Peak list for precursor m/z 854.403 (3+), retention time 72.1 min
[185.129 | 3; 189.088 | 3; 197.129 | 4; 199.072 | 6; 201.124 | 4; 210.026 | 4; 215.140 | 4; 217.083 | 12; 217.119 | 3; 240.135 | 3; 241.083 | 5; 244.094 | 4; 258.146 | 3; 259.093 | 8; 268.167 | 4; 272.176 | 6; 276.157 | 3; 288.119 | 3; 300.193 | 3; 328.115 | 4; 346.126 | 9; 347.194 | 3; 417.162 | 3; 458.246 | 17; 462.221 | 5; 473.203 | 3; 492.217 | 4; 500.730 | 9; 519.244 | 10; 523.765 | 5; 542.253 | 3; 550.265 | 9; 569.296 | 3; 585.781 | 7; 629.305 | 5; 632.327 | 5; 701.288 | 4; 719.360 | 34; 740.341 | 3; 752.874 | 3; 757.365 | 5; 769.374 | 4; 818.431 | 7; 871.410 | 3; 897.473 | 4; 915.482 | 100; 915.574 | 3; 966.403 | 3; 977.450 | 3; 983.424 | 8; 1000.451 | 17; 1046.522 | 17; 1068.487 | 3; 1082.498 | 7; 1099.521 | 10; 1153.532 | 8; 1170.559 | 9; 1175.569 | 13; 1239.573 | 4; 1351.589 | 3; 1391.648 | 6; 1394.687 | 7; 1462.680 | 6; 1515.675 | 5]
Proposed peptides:
- WLNNTQNEVASEEMPVSLGDAEK	99%
Mods: none
Molecular formula: C108H169N29O41S
Theoretical neutral mass: 2560.1751 Da
Bonds covered: 16 of 22
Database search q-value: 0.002
Neutral mass: 2560.187 Da
Ions assigned: 189.09 is int. SE-CO | 197.13 is int. PV | 199.07 is int. SE-H2O | 201.12 is int. SL | 217.08 is int. SE | 241.08 is int. EE-H2O | 244.09 is int. NE | 258.15 is y2-H2O | 259.09 is int. EE | 272.18 is a2 | 276.16 is y2 | 288.12 is int. ASE | 300.19 is int. VSL | 328.12 is int. SEE-H2O | 346.13 is int. SEE | 347.19 is y3 | 417.16 is int. ASEE | 458.25 is y9++ | 462.22 is y4 | 473.20 is int. TQNE | 519.24 is y5 | 523.77 is y10++ | 569.30 is int. PVSLGD | 629.31 is b5 | 632.33 is y6 | 719.36 is y7 | 740.34 is b6-NH3 | 757.37 is b6 | 818.43 is y8 | 871.41 is b7 | 897.47 is y9-H2O | 915.48 is y9 | 983.42 is b8-NH3 | 1000.45 is b8 | 1046.52 is y10 | 1082.50 is b9-NH3 | 1099.52 is b9 | 1153.53 is b10-NH3 | 1170.56 is b10 | 1175.57 is y11 | 1239.57 is b11-H2O | 1391.65 is y13 | 1462.68 is y14 | 1515.68 is b13

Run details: The proteins were cleaved with trypsin. MS instrument: Q Exactive | fragmentation: HCD.